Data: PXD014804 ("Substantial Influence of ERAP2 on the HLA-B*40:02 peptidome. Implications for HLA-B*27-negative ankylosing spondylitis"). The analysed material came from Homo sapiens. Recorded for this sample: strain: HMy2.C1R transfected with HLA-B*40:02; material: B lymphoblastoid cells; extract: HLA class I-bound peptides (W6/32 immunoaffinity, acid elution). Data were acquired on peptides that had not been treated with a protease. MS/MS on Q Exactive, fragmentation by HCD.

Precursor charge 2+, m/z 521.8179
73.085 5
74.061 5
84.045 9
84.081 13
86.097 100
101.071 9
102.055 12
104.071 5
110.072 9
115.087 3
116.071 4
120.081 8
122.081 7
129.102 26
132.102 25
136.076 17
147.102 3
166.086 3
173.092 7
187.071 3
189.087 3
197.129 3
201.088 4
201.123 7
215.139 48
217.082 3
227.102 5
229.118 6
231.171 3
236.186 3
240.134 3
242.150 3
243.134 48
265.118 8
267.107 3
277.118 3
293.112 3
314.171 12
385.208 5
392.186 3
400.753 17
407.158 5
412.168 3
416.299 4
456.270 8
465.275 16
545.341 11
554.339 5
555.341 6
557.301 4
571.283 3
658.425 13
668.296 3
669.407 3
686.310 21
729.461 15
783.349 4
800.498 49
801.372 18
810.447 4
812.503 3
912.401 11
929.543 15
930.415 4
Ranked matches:
* IEAAIERKI - almost certain, 99%
Modifications: none | Error: +2.9 ppm | Intensity explained: 62% | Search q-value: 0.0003 | From protein: Transcription factor RelB (RELB, Q01201) | Organism: Homo sapiens
Peaks accounted for: 86.097 imm(L/I); 800.498 y7; 243.134 b2; 215.139 a2; 132.102 y1; 400.753 y7++; 465.275 y8++; 729.461 y6; 929.543 y8; 658.425 y5; 84.081 imm(K-NH3); 102.055 imm(E); 314.171 b3; 545.341 y4; 84.045 imm(E-H2O); 456.270 b8++; 173.092 int EA-CO; 385.208 b4; 201.088 int EA; 416.299 y3